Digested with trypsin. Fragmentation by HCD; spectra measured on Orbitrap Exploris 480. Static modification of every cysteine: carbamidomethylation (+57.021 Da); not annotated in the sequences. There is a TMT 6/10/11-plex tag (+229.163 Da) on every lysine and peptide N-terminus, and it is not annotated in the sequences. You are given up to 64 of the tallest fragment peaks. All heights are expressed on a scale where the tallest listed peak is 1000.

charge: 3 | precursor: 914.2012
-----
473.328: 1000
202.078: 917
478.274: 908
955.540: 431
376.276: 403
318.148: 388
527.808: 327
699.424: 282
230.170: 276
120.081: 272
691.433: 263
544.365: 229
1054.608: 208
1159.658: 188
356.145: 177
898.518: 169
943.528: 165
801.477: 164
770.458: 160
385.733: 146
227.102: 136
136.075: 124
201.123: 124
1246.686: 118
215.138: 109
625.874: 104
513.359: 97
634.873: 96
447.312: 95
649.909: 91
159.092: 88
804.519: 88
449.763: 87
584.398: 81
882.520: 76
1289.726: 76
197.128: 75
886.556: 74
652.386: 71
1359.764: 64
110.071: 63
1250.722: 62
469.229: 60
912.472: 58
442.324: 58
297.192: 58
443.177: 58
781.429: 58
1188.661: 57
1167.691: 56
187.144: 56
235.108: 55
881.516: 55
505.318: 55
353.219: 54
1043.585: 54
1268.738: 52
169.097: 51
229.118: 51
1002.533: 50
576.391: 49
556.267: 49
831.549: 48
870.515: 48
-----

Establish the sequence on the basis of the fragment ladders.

A precursor at m/z 914.2012 with charge 3+ means a neutral mass of 2739.582 Da.

Reading the y ions from the C-terminus, with water plus a proton (19.018) as the start:
y1 376.276: +357.258 = K(+229.16)
y2 473.328: +97.052 = P
y3 544.365: +71.037 = A
y4 691.433: +147.068 = F
y5 804.519: +113.086 = L/I
y? 1159.658: +355.139 = a gap that this step does not resolve
y? 1246.686: +87.028 = S
y? 1359.764: +113.078 = L/I
Spacing between the final y ion and MH+: 1380.83 = a gap that this step does not resolve

b ions read from the N-terminal end; the starting point is a proton (1.007):
b2 442.324: +441.317 = possibly L/I + V, after taking off the terminal +229.16
b3 513.359: +71.035 = A
b4 584.398: +71.039 = A
b5 699.424: +115.026 = D
b6 770.458: +71.034 = A
b7 898.518: +128.060 = Q
b8 955.540: +57.022 = G
b9 1054.608: +99.068 = V
b10 1167.691: +113.083 = L/I
b11 1268.738: +101.047 = T

The complement of y 1359.764 lies 113.09 from b 1268.738: L/I

Result: <gap 441.317>AADAQGVLTLLS<gap 355.139>LFAPK, incomplete where a mass is shown. L stands for leucine or isoleucine, which have the same mass.

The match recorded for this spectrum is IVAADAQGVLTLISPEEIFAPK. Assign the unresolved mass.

Gap 441.317 -> [+229.1629]-IV (441.315)
Gap 355.139 -> PEE (355.138)
Peptide mass: 2739.583 Da (calculated).

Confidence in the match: near certain, 99%
What each peak is:
- immonium F, 120.081
- internal-AP, 169.097
- internal-LT-CO, 187.144
- internal-LT-H2O, 197.128
- internal-IS, 201.123
- internal-LT, 215.138
- internal-PE, 227.102
- tag ion, 230.170
- internal-PEE, 356.145
- y1, 376.276
- b2, 442.324
- internal-SPEE, 443.177
- internal-PEEI, 469.229
- y2, 473.328
- b3, 513.359
- y3, 544.365
- b4, 584.398
- y4, 691.433
- b5, 699.424
- b6, 770.458
- y5, 804.519
- b7, 898.518
- b8, 955.540
- b9, 1054.608
- y8, 1159.658
- b10, 1167.691
- y9, 1246.686
- b11-H2O, 1250.722
- b11, 1268.738
- y10, 1359.764